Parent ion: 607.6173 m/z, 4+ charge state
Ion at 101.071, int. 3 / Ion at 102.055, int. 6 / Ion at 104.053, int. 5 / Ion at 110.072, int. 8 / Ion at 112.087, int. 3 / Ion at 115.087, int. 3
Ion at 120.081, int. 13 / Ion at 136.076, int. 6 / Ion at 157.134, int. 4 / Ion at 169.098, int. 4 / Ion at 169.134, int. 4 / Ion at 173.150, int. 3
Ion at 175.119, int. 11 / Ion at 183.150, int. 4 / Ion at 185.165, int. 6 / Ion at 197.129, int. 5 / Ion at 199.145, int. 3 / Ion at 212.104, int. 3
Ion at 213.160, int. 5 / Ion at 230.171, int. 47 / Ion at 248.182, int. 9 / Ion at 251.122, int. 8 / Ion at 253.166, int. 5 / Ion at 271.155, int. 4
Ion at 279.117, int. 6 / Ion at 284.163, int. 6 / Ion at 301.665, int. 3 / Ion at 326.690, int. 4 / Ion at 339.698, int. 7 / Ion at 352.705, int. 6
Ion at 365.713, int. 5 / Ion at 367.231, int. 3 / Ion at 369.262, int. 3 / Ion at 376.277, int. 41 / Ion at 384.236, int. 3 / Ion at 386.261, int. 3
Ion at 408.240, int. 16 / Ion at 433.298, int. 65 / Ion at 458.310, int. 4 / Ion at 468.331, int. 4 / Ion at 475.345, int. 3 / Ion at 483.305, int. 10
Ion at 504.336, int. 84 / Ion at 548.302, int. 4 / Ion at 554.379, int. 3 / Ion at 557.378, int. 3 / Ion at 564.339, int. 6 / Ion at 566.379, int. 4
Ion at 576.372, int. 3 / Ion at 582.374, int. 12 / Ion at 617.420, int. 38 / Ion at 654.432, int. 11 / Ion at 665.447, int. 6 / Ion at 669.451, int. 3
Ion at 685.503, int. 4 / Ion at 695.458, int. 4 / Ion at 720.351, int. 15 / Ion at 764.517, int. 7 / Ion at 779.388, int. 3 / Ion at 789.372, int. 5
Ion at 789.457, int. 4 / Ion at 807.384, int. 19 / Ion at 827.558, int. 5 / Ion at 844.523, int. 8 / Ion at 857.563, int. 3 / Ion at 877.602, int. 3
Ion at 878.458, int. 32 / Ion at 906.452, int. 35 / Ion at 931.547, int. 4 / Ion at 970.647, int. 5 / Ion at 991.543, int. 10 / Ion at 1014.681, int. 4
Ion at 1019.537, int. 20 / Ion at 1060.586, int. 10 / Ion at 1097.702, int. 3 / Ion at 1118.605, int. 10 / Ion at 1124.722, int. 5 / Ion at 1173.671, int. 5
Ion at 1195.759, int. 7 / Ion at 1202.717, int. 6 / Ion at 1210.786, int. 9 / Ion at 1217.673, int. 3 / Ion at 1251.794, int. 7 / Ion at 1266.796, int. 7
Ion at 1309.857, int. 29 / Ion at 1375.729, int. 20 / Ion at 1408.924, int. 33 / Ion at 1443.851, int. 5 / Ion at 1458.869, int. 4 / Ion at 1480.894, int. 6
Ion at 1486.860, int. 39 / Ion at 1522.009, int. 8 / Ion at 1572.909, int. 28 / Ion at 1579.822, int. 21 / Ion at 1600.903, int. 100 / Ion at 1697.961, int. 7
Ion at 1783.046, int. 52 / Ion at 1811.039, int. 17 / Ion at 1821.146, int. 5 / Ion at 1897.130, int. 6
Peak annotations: y1 376.28, y2 433.30, y3 504.34, y4 617.42, y6 827.56, y8 1097.70, y9 1210.79, y10 1309.86, y11 1408.92, y12 1522.01, b2 279.12, b4 548.30, b6 720.35, b7 807.38, b8 906.45, b9 1019.54, b10 1118.61, b11 1217.67, b13 1486.86, b14 1600.90, b15 1697.96, b16 1811.04, b7-H2O 789.37, a2 251.12, a7 779.39, a8 878.46, a9 991.54, a13 1458.87, a14 1572.91, a16 1783.05, int. VI-CO 185.17, int. VV 199.15, int. NP 212.10, int. VI 213.16, int. VLR 369.26, int. LRN 384.24, int. VVLR 468.33, int. VLRN 483.31, immonium M 104.05, immonium R-NH3 112.09, immonium F 120.08, intact tag 230.17
Proposed peptide: MFLRGDSVIVVLRNPLIAGK[TMT6plex]
P(correct): 99%
Elemental formula: C108[13C]4H192N29[15N]O27S
Monoisotopic mass: 2426.4398 Da
Share of listed intensity explained: 71%
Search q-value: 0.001
Protein: Small nuclear ribonucleoprotein Sm D2 (SNRPD2, P62316)
Taxon: Homo sapiens
Residues whose order the peaks leave open: M1-F2, L3-R4, G5-D6

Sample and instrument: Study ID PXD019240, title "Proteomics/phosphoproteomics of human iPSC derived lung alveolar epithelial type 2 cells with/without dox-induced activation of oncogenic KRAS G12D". The sample was obtained from Homo sapiens. Conditions of this sample: strain: iPSC line with NKX2-1 GFP and SFTPC tdTomato reporters; material: iPSC-derived alveolar epithelial type 2 cells; genotype: doxycycline-inducible KRAS G12D in AAVS1; extract: whole proteome; tmt mix: doxycycline vs vehicle. The proteins had been digested by trypsin. MS/MS acquired on Q Exactive HF-X. Fragment peaks have been charge-reduced to 1+ wherever their charge could be determined.